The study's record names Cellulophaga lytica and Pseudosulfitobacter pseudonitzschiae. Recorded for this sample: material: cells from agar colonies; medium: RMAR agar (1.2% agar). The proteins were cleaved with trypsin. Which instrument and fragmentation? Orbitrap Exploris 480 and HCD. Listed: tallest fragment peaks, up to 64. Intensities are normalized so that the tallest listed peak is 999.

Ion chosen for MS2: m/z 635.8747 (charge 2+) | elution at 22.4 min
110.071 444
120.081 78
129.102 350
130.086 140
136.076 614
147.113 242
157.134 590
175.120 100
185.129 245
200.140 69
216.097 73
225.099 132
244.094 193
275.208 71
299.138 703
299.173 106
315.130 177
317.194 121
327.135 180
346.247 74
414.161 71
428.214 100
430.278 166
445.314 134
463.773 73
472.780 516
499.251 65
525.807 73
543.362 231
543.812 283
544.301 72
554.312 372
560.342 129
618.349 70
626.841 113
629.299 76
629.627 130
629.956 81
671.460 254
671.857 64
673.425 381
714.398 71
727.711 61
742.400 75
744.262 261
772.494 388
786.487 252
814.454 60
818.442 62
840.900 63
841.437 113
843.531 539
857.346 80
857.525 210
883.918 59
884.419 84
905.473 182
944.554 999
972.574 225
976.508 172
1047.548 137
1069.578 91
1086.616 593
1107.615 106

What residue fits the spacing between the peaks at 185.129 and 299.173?
A residue mass of 114.043, that of asparagine (N), matches the observed gap of 114.044.

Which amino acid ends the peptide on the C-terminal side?
It is lysine (K).

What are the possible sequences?
AINEAVLDVAKK (0.99)

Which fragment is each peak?
129.102: y1-H2O, 130.086: y1-NH3, 147.113: y1, 157.134: a2, 185.129: b2, 275.208: y2, 299.173: b3, 315.130: internal NEA, 346.247: y3, 428.214: b4, 445.314: y4, 499.251: b5, 543.812: y10²⁺, 554.312: b11-NH3²⁺, 560.342: y5, 673.425: y6, 772.494: y7, 843.531: y8, 972.574: y9, 1086.616: y10, 1107.615: b11-NH3

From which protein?
Periplasmic beta-glucosidase (Celly_3249, F0RF50, Cellulophaga lytica), residues 387 to 398.

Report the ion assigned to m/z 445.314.
m/z 445.314, ion y4, the last 4 residues (VAKK), charge 1+.